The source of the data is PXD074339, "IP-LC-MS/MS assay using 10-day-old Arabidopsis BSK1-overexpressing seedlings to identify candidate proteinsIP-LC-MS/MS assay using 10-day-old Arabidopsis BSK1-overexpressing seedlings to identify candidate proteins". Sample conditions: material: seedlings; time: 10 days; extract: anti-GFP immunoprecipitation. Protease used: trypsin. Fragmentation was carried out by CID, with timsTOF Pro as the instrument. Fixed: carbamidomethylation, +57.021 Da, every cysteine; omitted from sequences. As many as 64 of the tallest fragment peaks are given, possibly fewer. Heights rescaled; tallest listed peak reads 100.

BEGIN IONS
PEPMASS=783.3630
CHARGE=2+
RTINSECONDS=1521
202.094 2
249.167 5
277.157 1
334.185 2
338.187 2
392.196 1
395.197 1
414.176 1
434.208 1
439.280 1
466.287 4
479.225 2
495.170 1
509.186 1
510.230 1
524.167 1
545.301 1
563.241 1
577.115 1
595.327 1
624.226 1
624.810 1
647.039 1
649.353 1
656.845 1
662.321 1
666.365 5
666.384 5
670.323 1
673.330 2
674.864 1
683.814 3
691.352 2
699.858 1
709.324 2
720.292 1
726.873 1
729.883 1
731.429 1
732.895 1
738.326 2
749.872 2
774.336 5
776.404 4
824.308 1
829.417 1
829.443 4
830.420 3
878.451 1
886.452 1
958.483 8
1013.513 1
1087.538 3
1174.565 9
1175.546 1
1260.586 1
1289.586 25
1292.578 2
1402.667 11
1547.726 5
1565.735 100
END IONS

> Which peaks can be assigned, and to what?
{"b2": 277.157, "y2": 338.187, "y3": 466.287, "y4": 595.327, "y5": 666.365, "y7": 958.483, "y10": 1289.586, "y11": 1402.667, "prec": 1565.735}

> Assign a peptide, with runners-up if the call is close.
YLDSEEYAEKYR, very high